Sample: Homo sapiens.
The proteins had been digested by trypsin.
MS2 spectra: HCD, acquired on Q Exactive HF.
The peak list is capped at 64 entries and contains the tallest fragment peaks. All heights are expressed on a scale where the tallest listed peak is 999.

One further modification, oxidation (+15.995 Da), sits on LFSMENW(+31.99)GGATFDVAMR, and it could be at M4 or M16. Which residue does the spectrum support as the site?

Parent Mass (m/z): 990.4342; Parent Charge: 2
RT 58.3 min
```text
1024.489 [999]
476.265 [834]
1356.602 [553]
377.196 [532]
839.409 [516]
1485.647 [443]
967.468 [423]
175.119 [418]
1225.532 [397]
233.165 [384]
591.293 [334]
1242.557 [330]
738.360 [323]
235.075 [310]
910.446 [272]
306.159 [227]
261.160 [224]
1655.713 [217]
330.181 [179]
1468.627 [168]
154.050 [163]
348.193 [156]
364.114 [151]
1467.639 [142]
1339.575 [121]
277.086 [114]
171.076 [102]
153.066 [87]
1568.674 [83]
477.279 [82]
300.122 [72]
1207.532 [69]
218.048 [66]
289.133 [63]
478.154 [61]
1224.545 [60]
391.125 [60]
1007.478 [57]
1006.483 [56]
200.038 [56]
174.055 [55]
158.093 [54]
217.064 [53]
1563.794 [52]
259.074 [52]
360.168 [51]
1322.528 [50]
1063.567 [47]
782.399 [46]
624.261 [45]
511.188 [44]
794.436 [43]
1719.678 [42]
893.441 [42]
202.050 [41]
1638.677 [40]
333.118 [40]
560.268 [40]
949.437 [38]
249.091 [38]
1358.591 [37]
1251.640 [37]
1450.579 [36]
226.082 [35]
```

M4 is the site: LFSM(+15.99)ENW(+31.99)GGATFDVAMR. The modification must be on M4, not on M16, to fit y4 at 476.265, y10 at 1024.489 and y12 at 1356.602.

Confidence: 90%
Interpreted peaks:
- y1 +R, 175.119
- y2 +M, 306.159
- y3 +A, 377.196
- y4 +V, 476.265
- y5 +D, 591.293
- y6 +F, 738.360
- y7 +T, 839.409
- y8 +A, 910.446
- y9 +G, 967.468
- y10 +G, 1024.489
- y11 +W(+31.99), 1242.557
- y12 +N, 1356.602
- y13 +E, 1485.647
- b2 +LF, 261.160
- b3 +S, 348.193
- y1-NH3, 158.093
- y2-NH3, 289.133
- y3-NH3, 360.168
- y10-H2O, 1006.483
- y11-H2O, 1224.545
- y11-NH3, 1225.532
- y12-NH3, 1339.575
- y13-H2O, 1467.639
- y13-NH3, 1468.627
- y14-CH4SO, 1568.674
- y15-CH4SO, 1655.713
- b3-H2O, 330.181
- b5-CH4SO, 560.268
- a2, 233.165
- int(SM(+15.99)-H2O), 217.064
- int(SM(+15.99)), 235.075
- int(M(+15.99)E-CO), 249.091
- int(M(+15.99)E-H2O), 259.074
- int(M(+15.99)E), 277.086
- int(NW(+31.99)), 333.118
- int(FSM(+15.99)E), 511.188
- y10-H2O 13C, 1007.478